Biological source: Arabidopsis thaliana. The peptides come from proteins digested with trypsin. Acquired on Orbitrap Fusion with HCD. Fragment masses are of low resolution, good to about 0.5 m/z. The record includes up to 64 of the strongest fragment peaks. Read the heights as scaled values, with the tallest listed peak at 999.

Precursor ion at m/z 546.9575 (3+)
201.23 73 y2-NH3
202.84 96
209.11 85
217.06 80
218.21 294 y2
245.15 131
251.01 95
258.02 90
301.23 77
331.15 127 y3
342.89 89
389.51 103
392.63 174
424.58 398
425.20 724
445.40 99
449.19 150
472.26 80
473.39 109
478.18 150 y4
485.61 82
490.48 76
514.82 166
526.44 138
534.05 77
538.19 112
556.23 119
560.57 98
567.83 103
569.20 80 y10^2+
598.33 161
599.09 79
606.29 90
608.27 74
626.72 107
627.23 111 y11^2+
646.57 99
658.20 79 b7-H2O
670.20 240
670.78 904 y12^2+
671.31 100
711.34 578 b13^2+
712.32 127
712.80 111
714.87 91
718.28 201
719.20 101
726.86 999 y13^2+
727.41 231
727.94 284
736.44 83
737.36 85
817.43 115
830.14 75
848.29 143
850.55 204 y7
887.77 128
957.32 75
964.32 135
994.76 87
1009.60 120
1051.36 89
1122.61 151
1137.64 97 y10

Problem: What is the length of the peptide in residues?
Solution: It contains 15 residues.

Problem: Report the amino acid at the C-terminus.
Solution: Lysine [K].

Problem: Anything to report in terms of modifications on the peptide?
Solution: Negative.

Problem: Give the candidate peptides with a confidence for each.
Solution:
1. SVLSDSSLDKEFIAK, 99%

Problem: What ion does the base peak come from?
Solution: m/z: 726.86 | Ion: y13^2+ | Description: the last 13 residues (LSDSSLDKEFIAK), charge 2+